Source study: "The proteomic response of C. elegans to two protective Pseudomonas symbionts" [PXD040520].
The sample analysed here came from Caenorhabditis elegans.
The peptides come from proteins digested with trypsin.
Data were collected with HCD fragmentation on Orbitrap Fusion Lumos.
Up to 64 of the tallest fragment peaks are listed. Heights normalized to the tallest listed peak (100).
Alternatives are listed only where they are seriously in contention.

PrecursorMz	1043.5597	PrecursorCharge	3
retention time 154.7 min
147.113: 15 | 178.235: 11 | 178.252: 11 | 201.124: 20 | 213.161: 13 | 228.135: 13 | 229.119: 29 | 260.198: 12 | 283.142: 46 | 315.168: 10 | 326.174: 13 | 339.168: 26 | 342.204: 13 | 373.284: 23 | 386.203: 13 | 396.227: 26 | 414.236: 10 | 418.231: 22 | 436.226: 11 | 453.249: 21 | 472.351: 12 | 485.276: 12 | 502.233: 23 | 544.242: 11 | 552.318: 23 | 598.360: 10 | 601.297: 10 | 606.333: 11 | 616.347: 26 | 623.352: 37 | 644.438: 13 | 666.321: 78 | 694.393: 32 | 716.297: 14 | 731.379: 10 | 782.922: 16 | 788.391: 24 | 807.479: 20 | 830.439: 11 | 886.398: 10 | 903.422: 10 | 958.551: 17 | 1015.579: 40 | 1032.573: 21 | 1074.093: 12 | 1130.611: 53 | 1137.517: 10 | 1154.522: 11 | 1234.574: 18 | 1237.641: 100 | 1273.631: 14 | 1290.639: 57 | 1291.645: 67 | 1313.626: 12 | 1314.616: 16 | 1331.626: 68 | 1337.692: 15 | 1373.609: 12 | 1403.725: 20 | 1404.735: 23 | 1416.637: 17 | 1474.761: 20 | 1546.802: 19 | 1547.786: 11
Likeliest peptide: IVNSLAYSLAPGQLGVAAIC[Carbamidomethyl]N[Deamidated]GGGEATAVLIK - probable, 90%
Modifications: carbamidomethylation on C20 and deamidation on N21; Chemical formula: C138H230N36O44S; Calculated monoisotopic mass: 3127.6587 Da; Bonds covered: 15 of 31; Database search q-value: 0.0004; Source protein: Acetyl-CoA C-acetyltransferase (CELE_T02G5.7, Q22101); Position in protein: 357-388; Residues the ladder does not order: I1-V2, N3-S4, L5-A6, Y7-A10, P11-A17, G23-A26, T27-A28
Peak assignments: 147.113: y1, 213.161: b2, 228.135: internal-GVA, 260.198: y2, 283.142: internal-PGQ, 315.168: internal-NSL, 373.284: y3, 386.203: internal-NSLA, 396.227: b4-H2O, 414.236: b4, 453.249: internal-PGQLG, 472.351: y4, 552.318: internal-PGQLGV, 598.360: b6, 644.438: y6, 830.439: b8-H2O, 958.551: y10, 1015.579: y11, 1032.573: b10, 1130.611: y12, 1290.639: y13, 1291.645: y13 13C, 1403.725: y14, 1404.735: y14 13C, 1474.761: y15